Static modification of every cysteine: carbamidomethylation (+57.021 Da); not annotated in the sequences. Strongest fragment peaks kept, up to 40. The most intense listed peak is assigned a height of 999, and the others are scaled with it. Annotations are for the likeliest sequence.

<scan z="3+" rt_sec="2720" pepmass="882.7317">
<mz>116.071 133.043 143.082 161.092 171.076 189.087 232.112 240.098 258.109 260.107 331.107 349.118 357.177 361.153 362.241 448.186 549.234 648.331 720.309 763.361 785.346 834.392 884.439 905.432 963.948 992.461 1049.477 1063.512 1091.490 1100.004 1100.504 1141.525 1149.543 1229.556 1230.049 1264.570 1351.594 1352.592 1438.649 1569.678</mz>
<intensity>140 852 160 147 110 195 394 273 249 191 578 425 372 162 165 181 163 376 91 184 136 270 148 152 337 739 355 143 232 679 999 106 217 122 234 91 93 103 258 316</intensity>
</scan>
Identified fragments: [(362.241, "y3 +SKK"), (648.331, "y6 +GND"), (763.361, "y7 +N[+0.9840]"), (834.392, "y8 +A"), (905.432, "y9 +A"), (992.461, "y10 +S"), (1063.512, "y11 +A"), (1264.570, "y13 +NS"), (1351.594, "y14 +S"), (1438.649, "y15 +S"), (1569.678, "y16 +M"), (785.346, "y16^2"), (963.948, "y19^2 +PFI"), (1049.477, "y21^2 +NG"), (1100.004, "y22^2 +T"), (1149.543, "y23^2 +V"), (1229.556, "y24^2 +C"), (189.087, "b2 +ST"), (349.118, "b3 +C"), (448.186, "b4 +V"), (549.234, "b5 +T"), (720.309, "b7 +NG"), (1091.490, "y22-NH3^2"), (171.076, "b2-H2O"), (331.107, "b3-H2O"), (161.092, "a2"), (143.082, "internal-AA"), (232.112, "internal-CV-CO"), (258.109, "internal-AAN[+0.9840]"), (260.107, "internal-CV"), (361.153, "internal-TCV"), (133.043, "Imm-C(cam)"), (1100.504, "y22^2 M+1"), (1230.049, "y24^2 M+1"), (1352.592, "y14 M+1")]
Interpretation: STCVTNGPFIMSSNSASAAN[+0.9840]GNDSKK - 98%
Monoisotopic mass: 2645.1697 Da | Mass error: +1.3 ppm | Intensity explained: 91% | Cleavages seen: 16 of 25 | From protein: Polypyrimidine tract-binding protein 1 (PTBP1, P26599) | Position in protein: 21-46 | Protein's organism: Homo sapiens | Observed mass: 2645.173 Da | Order not fixed by the main ion series: S1-T2, N6-G7, P8-I10, N14-S15, G21-D23, S24-K26

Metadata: The sample was obtained from Homo sapiens. Experimental condition: extract: whole proteome; method: triplex SILAC (light/medium/heavy), basic reversed-phase fractionation, Q Exactive; silac mix: light lenalidomide 1 uM, medium lenalidomide 10 uM, heavy DMSO; fraction: 04. Fragmentation used: HCD.